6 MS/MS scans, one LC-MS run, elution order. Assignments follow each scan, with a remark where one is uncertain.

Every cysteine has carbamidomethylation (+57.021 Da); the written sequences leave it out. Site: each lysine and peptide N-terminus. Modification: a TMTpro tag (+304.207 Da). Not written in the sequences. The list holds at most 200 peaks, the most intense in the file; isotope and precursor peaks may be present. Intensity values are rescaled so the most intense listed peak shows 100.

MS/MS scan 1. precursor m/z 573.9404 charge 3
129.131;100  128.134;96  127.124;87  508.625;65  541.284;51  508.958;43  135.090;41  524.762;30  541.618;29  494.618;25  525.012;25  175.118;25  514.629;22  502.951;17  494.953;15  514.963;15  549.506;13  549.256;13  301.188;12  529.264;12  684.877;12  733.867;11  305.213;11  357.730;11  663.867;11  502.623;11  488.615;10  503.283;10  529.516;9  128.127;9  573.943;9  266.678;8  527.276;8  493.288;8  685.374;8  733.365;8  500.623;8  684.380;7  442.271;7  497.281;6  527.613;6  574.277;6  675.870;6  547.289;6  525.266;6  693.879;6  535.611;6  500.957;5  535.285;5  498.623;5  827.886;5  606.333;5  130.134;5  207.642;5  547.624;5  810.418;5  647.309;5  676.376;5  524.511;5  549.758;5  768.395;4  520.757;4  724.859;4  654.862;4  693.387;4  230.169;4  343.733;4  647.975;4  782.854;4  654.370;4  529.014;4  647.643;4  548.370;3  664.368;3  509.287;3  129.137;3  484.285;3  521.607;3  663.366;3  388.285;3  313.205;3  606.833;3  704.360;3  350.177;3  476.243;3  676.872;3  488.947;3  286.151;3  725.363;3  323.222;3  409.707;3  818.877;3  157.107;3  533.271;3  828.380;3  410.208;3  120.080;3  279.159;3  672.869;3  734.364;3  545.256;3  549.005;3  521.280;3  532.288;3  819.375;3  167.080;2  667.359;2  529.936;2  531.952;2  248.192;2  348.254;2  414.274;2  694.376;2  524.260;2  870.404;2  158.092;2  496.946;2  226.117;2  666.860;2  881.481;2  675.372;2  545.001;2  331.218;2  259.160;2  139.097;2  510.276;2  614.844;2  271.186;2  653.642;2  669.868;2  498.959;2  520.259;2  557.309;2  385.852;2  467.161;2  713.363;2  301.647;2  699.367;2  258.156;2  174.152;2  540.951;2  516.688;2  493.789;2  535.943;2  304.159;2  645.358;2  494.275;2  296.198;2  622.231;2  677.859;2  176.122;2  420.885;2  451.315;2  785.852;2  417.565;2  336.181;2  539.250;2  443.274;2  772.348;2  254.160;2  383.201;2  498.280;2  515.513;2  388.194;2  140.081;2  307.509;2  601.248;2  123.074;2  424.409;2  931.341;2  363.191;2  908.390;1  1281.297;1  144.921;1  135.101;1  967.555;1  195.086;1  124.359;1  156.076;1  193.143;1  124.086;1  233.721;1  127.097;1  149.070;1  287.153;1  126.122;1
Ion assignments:
129.131: reporter ion
128.134: reporter ion
127.124: reporter ion
541.284: parent-H3PO4+++
541.618: parent-H3PO4+++ M+1
175.118: y1
301.188: b3-H3PO4++
305.213: intact tag
357.730: b4-H3PO4++
128.127: reporter ion
573.943: parent+++
266.678: b2++
574.277: parent+++ M+1
130.134: reporter ion
810.418: y7-H3PO4
129.137: reporter ion
313.205: y2-H2O
350.177: b3++
157.107: y1-H2O
533.271: b7-H3PO4++
279.159: y4++
348.254: a1
158.092: y1-NH3
331.218: y2
557.309: y4
713.363: y6-H3PO4
176.122: y1 M+1
908.390: y7
126.122: reporter ion
Top candidate: ARS[Phospho]LPSS[Phospho]PERR
Confidence: 0.70
Other contenders: ARS[Phospho]LPS[Phospho]SPERR (0.25)
Precursor neutral mass: 1718.799 Da

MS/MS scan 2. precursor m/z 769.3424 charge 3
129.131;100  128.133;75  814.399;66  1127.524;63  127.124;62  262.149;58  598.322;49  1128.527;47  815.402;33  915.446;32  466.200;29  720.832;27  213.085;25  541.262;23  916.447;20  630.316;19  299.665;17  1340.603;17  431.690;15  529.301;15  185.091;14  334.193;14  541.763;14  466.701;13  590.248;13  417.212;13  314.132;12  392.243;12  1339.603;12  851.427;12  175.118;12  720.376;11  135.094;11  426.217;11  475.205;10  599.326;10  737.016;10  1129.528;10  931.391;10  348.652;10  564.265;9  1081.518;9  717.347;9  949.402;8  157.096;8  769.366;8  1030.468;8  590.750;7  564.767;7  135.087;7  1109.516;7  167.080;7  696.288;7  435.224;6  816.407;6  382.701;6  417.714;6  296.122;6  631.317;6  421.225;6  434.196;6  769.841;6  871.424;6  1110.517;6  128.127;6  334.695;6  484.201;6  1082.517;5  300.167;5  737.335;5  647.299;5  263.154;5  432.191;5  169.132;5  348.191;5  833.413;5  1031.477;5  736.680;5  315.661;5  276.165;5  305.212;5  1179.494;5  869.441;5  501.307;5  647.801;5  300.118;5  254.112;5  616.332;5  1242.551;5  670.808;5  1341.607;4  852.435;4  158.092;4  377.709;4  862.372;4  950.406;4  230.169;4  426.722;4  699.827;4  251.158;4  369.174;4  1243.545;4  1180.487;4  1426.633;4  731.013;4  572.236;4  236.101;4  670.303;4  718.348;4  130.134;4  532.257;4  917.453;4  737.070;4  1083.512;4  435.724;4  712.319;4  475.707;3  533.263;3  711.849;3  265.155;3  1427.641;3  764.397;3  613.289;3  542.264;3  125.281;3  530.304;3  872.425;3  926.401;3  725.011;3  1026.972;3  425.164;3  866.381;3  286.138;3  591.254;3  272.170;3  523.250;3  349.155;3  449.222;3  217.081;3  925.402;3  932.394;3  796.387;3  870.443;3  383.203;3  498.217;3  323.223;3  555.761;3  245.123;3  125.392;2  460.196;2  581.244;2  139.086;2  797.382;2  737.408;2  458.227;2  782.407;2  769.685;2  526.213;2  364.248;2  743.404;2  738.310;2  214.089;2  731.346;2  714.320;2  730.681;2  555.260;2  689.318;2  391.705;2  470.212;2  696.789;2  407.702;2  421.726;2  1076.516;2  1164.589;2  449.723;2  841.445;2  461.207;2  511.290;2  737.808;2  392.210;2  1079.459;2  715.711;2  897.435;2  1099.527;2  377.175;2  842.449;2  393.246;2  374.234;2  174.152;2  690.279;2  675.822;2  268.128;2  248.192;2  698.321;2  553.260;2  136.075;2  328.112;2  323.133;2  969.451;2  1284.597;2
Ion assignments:
129.131: reporter ion
128.133: reporter ion
814.399: y8
1127.524: y11
127.124: reporter ion
262.149: y2
598.322: b3-H3PO4
1128.527: y11 M+1
815.402: y8 M+1
915.446: y9
213.085: PD internal
541.262: b8-H3PO4++
916.447: y9 M+1
630.316: y6
299.665: b3-H3PO4++
1340.603: y13 M+1
431.690: b5-H2O++
529.301: b2
185.091: PS internal
541.763: b8-H3PO4++ M+1
590.248: b8++
314.132: PDT internal
392.243: b1
1339.603: y13
175.118: y1
475.205: b6-H2O++
599.326: b3-H3PO4 M+1
737.016: parent-H3PO4+++ M+1
1129.528: y11 M+2
348.652: b3++
564.265: y11++
1081.518: b8-H3PO4
717.347: y7
949.402: b6-H2O
157.096: VG internal
1030.468: y10
590.750: b8++ M+1
564.767: y11++ M+1
1109.516: y11-H2O
167.080: PS-H2O internal
696.288: b10++
435.224: b6-H3PO4++
816.407: y8 M+2
296.122: PDT-H2O internal
631.317: y6 M+1
434.196: y4
1110.517: y11-H2O M+1
128.127: reporter ion
484.201: PSSPD internal
1082.517: b8-H3PO4 M+1
300.167: b3-H3PO4++ M+1
647.299: b10-H3PO4++
263.154: y2 M+1
432.191: b5-H2O++ M+1
348.191: b4-H3PO4++
1031.477: y10 M+1
736.680: parent-H3PO4+++
315.661: y6++
305.212: intact tag
1179.494: b8
869.441: b6-H3PO4
501.307: a2
647.801: b10-H3PO4++ M+1
300.118: SPD internal
1242.551: y12
670.808: y13++ M+1
1341.607: y13 M+2
158.092: y1-NH3
862.372: b5-H2O
950.406: b6-H2O M+1
369.174: PSSP internal
1243.545: y12 M+1
1180.487: b8 M+1
1426.633: y14
670.303: y13++
718.348: y7 M+1
130.134: reporter ion
917.453: y9 M+2
1083.512: b8-H3PO4 M+2
435.724: b6-H3PO4++ M+1
475.707: b6-H2O++ M+1
265.155: b2++
1427.641: y14 M+1
613.289: y6-NH3
542.264: b8-H3PO4++ M+2
530.304: b2 M+1
425.164: PDPD internal
286.138: TPS internal
591.254: b8++ M+2
349.155: b3++ M+1
449.222: y9-H2O++
217.081: DT internal
796.387: y8-H2O
870.443: b6-H3PO4 M+1
498.217: PDTPS internal
555.761: y11-H2O++ M+1
245.123: y2-NH3
581.244: b8-H2O++
458.227: y9++
782.407: b5-H3PO4
526.213: PDPDT internal
364.248: a1
738.310: b11-H2O++ M+1
214.089: PD internal M+1
555.260: y11-H2O++
391.705: b5-H3PO4++
696.789: b10++ M+1
407.702: y8++
449.723: y9-H2O++ M+1
511.290: b2-H2O
737.808: b11-H2O++
392.210: b5-H3PO4++ M+1
897.435: y9-H2O
377.175: y3
393.246: b1 M+1
268.128: TPS-H2O internal
553.260: PSPVGD internal
328.112: DPD internal
Top candidate: SHS[Phospho]PSSPDPDTPSPVGDSR
Confidence: 0.99
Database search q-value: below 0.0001 | Precursor neutral mass: 2305.005 Da

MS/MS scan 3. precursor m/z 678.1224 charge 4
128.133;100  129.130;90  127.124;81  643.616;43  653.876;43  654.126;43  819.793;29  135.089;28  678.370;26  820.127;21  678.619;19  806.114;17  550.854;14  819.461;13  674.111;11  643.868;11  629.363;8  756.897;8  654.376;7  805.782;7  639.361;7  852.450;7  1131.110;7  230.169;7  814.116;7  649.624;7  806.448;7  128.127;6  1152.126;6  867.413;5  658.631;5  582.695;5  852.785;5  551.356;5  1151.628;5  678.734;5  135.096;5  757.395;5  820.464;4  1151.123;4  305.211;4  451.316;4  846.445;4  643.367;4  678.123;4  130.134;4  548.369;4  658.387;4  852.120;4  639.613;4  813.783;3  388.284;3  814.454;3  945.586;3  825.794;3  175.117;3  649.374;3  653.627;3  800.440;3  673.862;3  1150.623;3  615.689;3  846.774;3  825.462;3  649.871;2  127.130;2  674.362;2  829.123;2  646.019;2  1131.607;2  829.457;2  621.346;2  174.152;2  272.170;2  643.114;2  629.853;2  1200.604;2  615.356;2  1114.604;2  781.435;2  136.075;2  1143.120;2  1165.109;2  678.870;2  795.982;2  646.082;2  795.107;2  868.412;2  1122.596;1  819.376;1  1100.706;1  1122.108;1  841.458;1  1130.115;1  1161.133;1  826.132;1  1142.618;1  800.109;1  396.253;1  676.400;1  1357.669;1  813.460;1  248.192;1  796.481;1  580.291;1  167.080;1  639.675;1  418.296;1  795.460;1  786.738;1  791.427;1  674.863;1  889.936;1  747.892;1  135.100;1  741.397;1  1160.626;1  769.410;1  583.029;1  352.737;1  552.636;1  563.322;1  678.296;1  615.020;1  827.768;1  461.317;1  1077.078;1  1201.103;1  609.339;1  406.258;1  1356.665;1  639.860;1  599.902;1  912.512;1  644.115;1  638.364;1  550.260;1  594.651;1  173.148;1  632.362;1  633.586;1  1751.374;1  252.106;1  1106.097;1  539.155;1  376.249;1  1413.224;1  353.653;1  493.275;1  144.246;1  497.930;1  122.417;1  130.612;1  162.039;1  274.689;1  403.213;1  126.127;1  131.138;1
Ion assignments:
128.133: reporter ion
129.130: reporter ion
127.124: reporter ion
550.854: y7++
128.127: reporter ion
551.356: y7++ M+1
305.211: intact tag
451.316: y1
678.123: parent++++
130.134: reporter ion
548.369: y2
653.627: parent-H3PO4++++
673.862: parent-NH3++++
615.689: y11+++ M+1
127.130: reporter ion
621.346: b3
615.356: y11+++
1100.706: y7
396.253: y4++
352.737: y3++
406.258: b1
274.689: y2++
126.127: reporter ion
131.138: reporter ion
Top candidate: TNTMNGSKS[Phospho]PVISRPK
Confidence: 0.70
Other contenders: TNTMNGS[Phospho]KSPVISRPK (0.20)
Precursor neutral mass: 2708.460 Da

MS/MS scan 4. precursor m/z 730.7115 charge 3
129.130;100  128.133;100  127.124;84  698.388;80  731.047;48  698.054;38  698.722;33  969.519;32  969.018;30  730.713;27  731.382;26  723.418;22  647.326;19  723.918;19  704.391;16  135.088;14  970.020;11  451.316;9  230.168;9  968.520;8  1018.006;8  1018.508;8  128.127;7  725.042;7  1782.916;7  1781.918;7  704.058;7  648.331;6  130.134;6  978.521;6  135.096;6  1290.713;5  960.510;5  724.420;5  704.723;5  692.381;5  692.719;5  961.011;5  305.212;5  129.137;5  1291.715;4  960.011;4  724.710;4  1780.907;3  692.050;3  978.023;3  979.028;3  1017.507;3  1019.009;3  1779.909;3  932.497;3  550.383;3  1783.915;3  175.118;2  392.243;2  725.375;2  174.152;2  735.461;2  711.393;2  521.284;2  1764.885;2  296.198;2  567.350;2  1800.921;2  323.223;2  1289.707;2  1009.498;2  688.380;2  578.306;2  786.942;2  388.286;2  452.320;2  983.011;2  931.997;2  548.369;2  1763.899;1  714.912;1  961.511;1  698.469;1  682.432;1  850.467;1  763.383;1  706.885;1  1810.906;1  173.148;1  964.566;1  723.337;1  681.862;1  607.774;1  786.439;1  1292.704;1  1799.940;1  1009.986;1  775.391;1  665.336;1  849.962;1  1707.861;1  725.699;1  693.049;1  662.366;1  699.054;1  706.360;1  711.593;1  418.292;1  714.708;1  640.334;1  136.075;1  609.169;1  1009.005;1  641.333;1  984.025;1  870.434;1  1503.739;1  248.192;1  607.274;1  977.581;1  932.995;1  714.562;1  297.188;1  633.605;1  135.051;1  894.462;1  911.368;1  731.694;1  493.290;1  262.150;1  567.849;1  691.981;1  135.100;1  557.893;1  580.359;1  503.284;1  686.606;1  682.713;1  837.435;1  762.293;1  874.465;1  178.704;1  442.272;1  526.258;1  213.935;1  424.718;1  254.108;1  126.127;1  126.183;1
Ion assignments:
129.130: reporter ion
128.133: reporter ion
127.124: reporter ion
698.388: parent-H3PO4+++ M+1
731.047: parent+++ M+1
698.054: parent-H3PO4+++
698.722: parent-H3PO4+++ M+2
730.713: parent+++
731.382: parent+++ M+2
723.418: y10++
647.326: b4-H3PO4
723.918: y10++ M+1
451.316: y1
128.127: reporter ion
725.042: parent-NH3+++
648.331: b4-H3PO4 M+1
130.134: reporter ion
724.420: y10++ M+2
305.212: intact tag
129.137: reporter ion
724.710: parent-H2O+++
550.383: y2
392.243: b1
725.375: parent-NH3+++ M+1
735.461: y4
521.284: b2
567.350: y7++
578.306: b3
786.942: y12-H3PO4++ M+1
452.320: y1 M+1
607.774: b8++ M+1
786.439: y12-H3PO4++
699.054: parent-H3PO4+++ M+3
607.274: b8++
977.581: y6
911.368: b6-H2O
493.290: a2
567.849: y7++ M+1
126.127: reporter ion
Top candidate: SEGS[Phospho]PSQRLENAVK
Confidence: 0.98
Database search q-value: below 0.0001 | Precursor neutral mass: 2189.113 Da

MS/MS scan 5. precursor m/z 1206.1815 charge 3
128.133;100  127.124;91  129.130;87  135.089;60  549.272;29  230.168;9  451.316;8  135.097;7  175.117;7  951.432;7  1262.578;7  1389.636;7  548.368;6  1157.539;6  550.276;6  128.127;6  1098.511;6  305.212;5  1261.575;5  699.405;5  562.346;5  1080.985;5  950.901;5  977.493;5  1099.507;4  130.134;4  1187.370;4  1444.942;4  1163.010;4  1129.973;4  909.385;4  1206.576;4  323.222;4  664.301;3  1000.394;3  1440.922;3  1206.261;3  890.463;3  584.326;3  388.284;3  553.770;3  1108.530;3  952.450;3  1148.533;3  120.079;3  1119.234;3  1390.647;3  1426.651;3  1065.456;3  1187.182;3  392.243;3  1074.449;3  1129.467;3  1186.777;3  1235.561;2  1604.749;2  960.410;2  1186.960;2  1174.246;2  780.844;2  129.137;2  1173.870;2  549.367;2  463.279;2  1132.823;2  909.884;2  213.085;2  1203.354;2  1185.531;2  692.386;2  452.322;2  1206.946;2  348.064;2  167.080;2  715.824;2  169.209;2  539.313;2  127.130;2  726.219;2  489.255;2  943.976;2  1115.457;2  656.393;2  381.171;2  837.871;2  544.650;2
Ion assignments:
128.133: reporter ion
127.124: reporter ion
129.130: reporter ion
549.272: y4
175.117: y1
1262.578: y10 M+1
1389.636: y11
550.276: y4 M+1
128.127: reporter ion
1098.511: y9
305.212: intact tag
1261.575: y10
699.405: b4
562.346: b3
977.493: b6
1099.507: y9 M+1
130.134: reporter ion
1129.973: b17-H3PO4++ M+1
664.301: y5
553.770: b7++
120.079: imm(F)
1390.647: y11 M+1
392.243: b1
1129.467: b17-H3PO4++
129.137: reporter ion
463.279: b2
127.130: reporter ion
489.255: b6++
Top candidate: SAVHYDEES[Phospho]GS[Phospho]EEETLQYFSTVDPNYR
Confidence: 0.40
Other contenders: SAVHYDEES[Phospho]GSEEET[Phospho]LQYFSTVDPNYR (0.25); SAVHYDEESGS[Phospho]EEET[Phospho]LQYFSTVDPNYR (0.25)
Precursor neutral mass: 3615.523 Da

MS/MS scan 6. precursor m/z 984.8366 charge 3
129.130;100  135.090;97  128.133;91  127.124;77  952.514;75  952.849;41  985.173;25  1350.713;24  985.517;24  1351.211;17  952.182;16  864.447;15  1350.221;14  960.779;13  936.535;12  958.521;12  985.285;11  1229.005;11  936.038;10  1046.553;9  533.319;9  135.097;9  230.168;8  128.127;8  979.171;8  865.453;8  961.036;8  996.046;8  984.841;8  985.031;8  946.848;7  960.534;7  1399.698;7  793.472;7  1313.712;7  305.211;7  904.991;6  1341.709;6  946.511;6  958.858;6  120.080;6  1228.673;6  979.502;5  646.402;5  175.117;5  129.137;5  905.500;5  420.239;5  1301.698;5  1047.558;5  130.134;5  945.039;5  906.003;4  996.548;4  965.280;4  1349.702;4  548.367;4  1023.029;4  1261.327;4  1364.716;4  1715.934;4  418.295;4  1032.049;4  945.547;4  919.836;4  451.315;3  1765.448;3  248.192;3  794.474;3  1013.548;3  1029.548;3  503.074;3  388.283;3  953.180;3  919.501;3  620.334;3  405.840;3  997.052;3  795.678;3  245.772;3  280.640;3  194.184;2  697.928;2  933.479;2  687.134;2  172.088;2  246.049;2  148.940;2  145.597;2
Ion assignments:
129.130: reporter ion
128.133: reporter ion
127.124: reporter ion
985.173: parent+++ M+1
952.182: parent-H3PO4+++
864.447: y8
1046.553: y10-H3PO4
533.319: b2
128.127: reporter ion
979.171: parent-NH3+++
865.453: y8 M+1
996.046: b13-H3PO4++
984.841: parent+++
793.472: b4
305.211: intact tag
904.991: b11++
120.080: imm(F)
979.502: parent-NH3+++ M+1
646.402: b3
175.117: y1
129.137: reporter ion
905.500: b11++ M+1
1047.558: y10-H3PO4 M+1
130.134: reporter ion
906.003: b11++ M+2
996.548: b13-H3PO4++ M+1
418.295: b1
794.474: b4 M+1
620.334: y6
997.052: b13-H3PO4++ M+2
933.479: y9-H3PO4
Top candidate: IDIFPAKENGDLS[Phospho]PFSGTSLR
Confidence: 0.90
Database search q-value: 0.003 | Precursor neutral mass: 2951.488 Da

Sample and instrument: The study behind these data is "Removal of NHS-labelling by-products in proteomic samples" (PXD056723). The study's record names Homo sapiens and Bos taurus. The study develops a post-labelling treatment to reverse over-labelling of serine, threonine and tyrosine residues by NHS-ester isobaric (TMT) reagents, aiming to improve identification and quantitation. A BSA/casein digest was treated with methanol, ammonium hydroxide, hydroxylamine or methylamine, and TMTpro-labelled Expi293 human cell peptides were quenched with Tris, hydroxylamine or methylamine, then pooled and phospho-enriched to test compatibility with phosphopeptides. Tryptic digests labelled with TMTpro, quenched/treated with Tris, hydroxylamine or methylamine (or methanol, ammonium hydroxide for protein mix, 3 h); channels pooled and phosphopeptides enriched with magnetic Zr IMAC beads; LC-MS/MS on Orbitrap Ascend. Sample details: strain: Expi293; material: cell line tryptic peptides; treatment: pooled quench conditions; extract: phosphopeptide enriched (Zr IMAC); pooled channels: Tris, hydroxylamine, methylamine quench. Cleavage enzyme: trypsin. The instrument was Orbitrap Ascend, and the fragmentation method was HCD.